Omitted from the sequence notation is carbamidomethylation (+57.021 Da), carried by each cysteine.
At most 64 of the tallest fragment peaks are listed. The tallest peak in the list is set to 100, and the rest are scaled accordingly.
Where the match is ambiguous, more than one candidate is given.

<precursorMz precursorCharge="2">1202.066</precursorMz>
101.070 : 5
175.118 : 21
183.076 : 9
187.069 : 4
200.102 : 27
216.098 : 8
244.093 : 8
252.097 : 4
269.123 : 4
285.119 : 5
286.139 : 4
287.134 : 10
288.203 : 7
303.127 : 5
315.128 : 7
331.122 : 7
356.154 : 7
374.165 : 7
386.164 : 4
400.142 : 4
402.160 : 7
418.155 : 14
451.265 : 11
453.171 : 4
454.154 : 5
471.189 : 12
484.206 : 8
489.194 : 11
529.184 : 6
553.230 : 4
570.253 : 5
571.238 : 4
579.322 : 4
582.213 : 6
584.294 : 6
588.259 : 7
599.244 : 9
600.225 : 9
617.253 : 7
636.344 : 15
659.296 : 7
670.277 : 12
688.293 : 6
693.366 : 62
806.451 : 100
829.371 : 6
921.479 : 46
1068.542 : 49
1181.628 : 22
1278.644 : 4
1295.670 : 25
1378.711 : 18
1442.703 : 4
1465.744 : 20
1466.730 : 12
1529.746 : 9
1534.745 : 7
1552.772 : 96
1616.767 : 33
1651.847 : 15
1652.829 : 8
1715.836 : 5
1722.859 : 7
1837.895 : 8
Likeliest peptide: AQSSQDAVSSM(ox)NLFDLGGQYLR - 99%
Mods: oxidation on M11; Formula: C101H159N29O37S; Calculated monoisotopic mass: 2402.1172 Da; Bond coverage: 19 of 21; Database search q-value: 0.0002; Neutral mass: 2402.117 Da
Explained peaks:
175.118: y1+
288.203: y2+
451.265: y3+
579.322: y4+
636.344: y5+
693.366: y6+
806.451: y7+
921.479: y8+
1068.542: y9+
1181.628: y10+
1295.670: y11+
1442.703: y12+
1529.746: y13+
1616.767: y14+
1715.836: y15+
200.102: b2+
287.134: b3+
374.165: b4+
617.253: b6+
688.293: b7+
1278.644: y11-NH3+
1378.711: y12-CH4SO+
1465.744: y13-CH4SO+
1552.772: y14-CH4SO+
1651.847: y15-CH4SO+
1837.895: y17-CH4SO+
183.076: b2-NH3+
269.123: b3-H2O+
356.154: b4-H2O+
599.244: b6-H2O+
600.225: b6-NH3+
670.277: b7-H2O+
187.069: DA internal
216.098: QS internal
244.093: QD internal
285.119: QSS-H2O internal
286.139: DAV internal
303.127: QSS internal
315.128: QDA internal
331.122: SQD internal
402.160: SQDA internal
418.155: SSQD internal
101.070: imm. Q

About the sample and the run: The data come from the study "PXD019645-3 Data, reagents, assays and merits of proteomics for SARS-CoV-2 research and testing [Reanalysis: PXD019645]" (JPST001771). Conditions of this sample: material: cells. Enzyme: trypsin. Run on Orbitrap Fusion Lumos.